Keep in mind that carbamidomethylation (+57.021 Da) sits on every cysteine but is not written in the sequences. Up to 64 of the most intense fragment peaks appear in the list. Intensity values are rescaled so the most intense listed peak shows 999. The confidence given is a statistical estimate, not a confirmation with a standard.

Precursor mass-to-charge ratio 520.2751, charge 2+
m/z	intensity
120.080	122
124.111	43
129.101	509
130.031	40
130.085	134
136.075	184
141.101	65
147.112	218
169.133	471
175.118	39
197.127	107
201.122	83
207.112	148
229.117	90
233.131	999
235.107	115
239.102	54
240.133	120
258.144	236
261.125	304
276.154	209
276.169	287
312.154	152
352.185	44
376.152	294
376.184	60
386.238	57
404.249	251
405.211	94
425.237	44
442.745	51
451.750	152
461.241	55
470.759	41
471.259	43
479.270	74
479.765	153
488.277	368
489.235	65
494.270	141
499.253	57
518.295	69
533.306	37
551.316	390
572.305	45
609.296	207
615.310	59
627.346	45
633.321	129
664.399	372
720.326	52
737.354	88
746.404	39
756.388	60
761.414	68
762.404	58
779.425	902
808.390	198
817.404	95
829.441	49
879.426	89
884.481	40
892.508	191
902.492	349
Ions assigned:
120.08 → F immonium
129.10 → y1-H2O
130.09 → y1-NH3
147.11 → y1
197.13 → b2-CH4SO
201.12 → internal LD-CO
229.12 → internal LD
233.13 → a2
258.14 → y2-H2O
261.13 → b2
276.15 → y2
276.17 → internal FK
312.15 → b3-CH4SO
376.15 → b3
376.18 → internal DIF
386.24 → y3-H2O
404.25 → y3
405.21 → internal FKE
425.24 → b4-CH4SO
461.24 → a4
488.28 → p-CH4SO++
489.24 → b4
518.30 → internal IFKE
533.31 → y4-H2O
551.32 → y4
572.31 → b5-CH4SO
664.40 → y5
761.41 → y6-H2O
762.40 → y6-NH3
779.43 → y6
829.44 → b7-CH4SO
892.51 → y7
Peptide matches:
1) M(+15.99)LDIFKEK - confident
Modifications: oxidation on M1 | Chemical formula: C47H78N10O14S | Calculated mass: 1038.5420 Da | Precursor error: -6.1 ppm | Backbone bonds with an ion: 7 of 7 | Species: Flavobacterium johnsoniae | Measured neutral mass: 1038.536 Da

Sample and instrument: The specimen is from Flavobacterium johnsoniae UW101. The sample: strain: UW101; material: soluble fraction; extract: SDS-PAGE gel bands, trypsin digest. The protease used was trypsin. The mass spectrometer used for acquisition was Orbitrap Fusion Lumos.